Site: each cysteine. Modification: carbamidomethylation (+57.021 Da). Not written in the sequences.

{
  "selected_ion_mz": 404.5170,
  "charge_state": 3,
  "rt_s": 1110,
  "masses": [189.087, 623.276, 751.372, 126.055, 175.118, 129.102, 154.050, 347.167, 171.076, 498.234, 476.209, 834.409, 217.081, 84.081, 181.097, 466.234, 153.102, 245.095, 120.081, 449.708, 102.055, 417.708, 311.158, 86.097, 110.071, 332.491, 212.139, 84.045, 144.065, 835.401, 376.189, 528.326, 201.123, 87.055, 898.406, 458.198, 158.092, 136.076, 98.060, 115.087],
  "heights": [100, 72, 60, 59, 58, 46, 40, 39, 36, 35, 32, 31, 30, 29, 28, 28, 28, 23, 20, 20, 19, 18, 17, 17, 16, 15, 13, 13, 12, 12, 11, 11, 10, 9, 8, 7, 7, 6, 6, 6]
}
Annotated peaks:
* 175.118 = y1
* 347.167 = y3
* 476.209 = y4
* 623.276 = y5
* 751.372 = y6
* 376.189 = y6^2+
* 898.406 = y7
* 449.708 = y7^2+
* 498.234 = y8^2+
* 332.491 = y8^3+
* 217.081 = b2
* 158.092 = y1-NH3
* 458.198 = y4-H2O
* 834.409 = y7-CH4SO
* 417.708 = y7-CH4SO^2+
* 466.234 = y8-CH4SO^2+
* 189.087 = a2
* 245.095 = internal PM[Oxidation]
* 84.045 = imm. E-H2O
* 84.081 = imm. K-NH3
* 102.055 = imm. E
* 120.081 = imm. F
Putative IDs: {"SEPM[Oxidation]KFEGDR": "99%"}
Theoretical neutral mass: 1210.5288 Da | Precursor mass error: +0.3 ppm | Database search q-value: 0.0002

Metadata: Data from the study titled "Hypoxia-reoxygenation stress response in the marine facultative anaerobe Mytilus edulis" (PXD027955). The sample under study is from Mytilus edulis. Experimental condition: material: digestive gland mitochondria; extract: phosphoprotein enrichment; treatment: hypoxia-reoxygenation (10 min anoxia, 15 min reoxygenation). Enzyme used for proteolysis: trypsin. Instrument: Q Exactive.